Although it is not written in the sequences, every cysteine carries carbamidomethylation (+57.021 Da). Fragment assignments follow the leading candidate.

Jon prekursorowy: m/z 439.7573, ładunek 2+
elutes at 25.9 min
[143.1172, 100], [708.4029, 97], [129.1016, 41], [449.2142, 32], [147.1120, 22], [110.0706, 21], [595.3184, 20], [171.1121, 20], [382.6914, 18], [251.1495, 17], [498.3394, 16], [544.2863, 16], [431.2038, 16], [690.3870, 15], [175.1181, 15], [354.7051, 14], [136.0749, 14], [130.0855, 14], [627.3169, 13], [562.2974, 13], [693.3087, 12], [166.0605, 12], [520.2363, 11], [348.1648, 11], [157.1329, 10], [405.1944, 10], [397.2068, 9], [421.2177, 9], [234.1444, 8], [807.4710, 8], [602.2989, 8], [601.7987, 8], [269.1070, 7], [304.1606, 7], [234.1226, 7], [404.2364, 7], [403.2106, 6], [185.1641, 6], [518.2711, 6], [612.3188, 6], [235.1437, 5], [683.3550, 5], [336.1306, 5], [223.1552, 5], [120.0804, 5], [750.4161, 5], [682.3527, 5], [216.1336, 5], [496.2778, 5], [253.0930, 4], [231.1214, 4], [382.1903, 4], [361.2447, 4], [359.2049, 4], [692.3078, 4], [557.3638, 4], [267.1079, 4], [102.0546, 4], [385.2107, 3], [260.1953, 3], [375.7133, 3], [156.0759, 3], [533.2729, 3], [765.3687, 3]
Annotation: 147.11 y1 +K, 260.20 y2 +I, 361.24 y3 +T, 595.32 y5 +D(-18.01)H, 708.40 y6 +I, 354.71 y6(2+), 807.47 y7 +V, 404.24 y7(2+), 171.11 b2 +AV, 518.27 b5 +ID(-18.01)H, 129.10 y1-18, 130.09 y1-17, 690.39 y6-18, 143.12 a2, 336.13 int(D(-18.01)HT), 348.16 int(ID(-18.01)H), 449.21 int(ID(-18.01)HT), 110.07 imm(H)
Suggested sequence: AVID(-18.01)HTIK, probability 0.85
Elemental formula: C40H67N11O11 | Monoisotopic mass: 877.5022 Da | Mass error: -2.4 ppm | Taxon: Homo sapiens | Measured neutral mass: 877.500 Da

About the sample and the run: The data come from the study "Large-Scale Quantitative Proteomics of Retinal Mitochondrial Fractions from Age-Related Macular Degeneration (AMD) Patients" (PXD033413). The origin of the sample is Homo sapiens. Recorded for this sample: material: retinal pigment epithelium, organelle-enriched fraction; clinical group: early AMD (Minnesota Grading System stage 2). The digest was prepared with trypsin. Note that the instrument was Orbitrap Fusion Lumos.